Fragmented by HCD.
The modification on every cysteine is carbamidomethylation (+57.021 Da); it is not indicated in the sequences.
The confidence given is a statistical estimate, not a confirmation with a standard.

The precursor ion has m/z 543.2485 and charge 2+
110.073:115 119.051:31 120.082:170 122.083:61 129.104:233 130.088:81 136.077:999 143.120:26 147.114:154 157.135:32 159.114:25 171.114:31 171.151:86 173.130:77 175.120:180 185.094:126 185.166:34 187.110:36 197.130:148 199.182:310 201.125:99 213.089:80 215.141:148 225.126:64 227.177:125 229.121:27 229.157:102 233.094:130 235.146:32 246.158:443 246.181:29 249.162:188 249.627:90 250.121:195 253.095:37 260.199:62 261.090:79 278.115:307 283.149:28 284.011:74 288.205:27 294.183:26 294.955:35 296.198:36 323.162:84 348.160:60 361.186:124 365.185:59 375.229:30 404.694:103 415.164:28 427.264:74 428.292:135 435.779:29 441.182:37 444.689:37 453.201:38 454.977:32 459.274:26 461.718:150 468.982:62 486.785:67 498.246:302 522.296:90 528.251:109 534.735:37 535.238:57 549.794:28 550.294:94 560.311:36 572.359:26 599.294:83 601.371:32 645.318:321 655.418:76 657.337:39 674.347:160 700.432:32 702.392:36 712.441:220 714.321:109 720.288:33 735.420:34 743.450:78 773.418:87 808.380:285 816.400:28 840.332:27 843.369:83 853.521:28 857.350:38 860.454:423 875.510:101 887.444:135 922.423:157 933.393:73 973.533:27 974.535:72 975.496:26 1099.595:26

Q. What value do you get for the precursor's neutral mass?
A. Take the m/z, subtract 1.00728, multiply what remains by 2, and you get 1084.482 Da.

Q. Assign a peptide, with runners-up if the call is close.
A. YNYFHDAR
Assignment confidence: high

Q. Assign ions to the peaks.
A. 136.077 = immonium Y, 246.158 = y2, 645.318 = y5, 278.115 = b2, 498.246 = y4, 808.380 = y6, 250.121 = a2, 175.120 = y1, 120.082 = immonium F, 922.423 = y7, 461.718 = y7++, 361.186 = y3, 110.073 = immonium H, 404.694 = y6++, 249.627 = y4++, 323.162 = y5++, 261.090 = b2-NH3, 453.201 = y7-NH3++, 441.182 = b3, 534.735 = prec-NH3++, 253.095 = internal HD, 840.332 = b6